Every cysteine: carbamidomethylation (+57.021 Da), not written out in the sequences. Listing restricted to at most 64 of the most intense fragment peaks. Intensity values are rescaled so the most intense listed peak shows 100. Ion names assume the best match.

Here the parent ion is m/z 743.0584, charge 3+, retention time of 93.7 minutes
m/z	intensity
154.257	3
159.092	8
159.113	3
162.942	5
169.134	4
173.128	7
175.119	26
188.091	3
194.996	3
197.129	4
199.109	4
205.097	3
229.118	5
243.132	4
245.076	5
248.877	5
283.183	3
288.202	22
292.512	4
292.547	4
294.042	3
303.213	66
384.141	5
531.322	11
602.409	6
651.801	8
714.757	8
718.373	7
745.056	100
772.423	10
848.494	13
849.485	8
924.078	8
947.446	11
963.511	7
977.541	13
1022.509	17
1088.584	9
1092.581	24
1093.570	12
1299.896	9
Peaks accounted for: 175.119 y(1)+ +R; 303.213 y(2)+ +K; 531.322 y(4)+ +LD; 848.494 y(7)+ +GFL; 977.541 y(8)+ +E; 1092.581 y(9)+ +D; 772.423 b(8)+; 1022.509 b(10)+ +SY
Likeliest peptide: KLGGSLTDSYLDEGFLLDKR
Chance of being right: 0.90
Mods: none
Elemental formula: C99H159N25O33
Calculated mass: 2226.1532 Da
Precursor neutral mass: 2226.153 Da

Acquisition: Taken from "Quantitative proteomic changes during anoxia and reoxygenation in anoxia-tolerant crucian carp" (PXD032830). Sample details: organism: Carassius carassius. Protease for the digest: trypsin. Run on Q Exactive.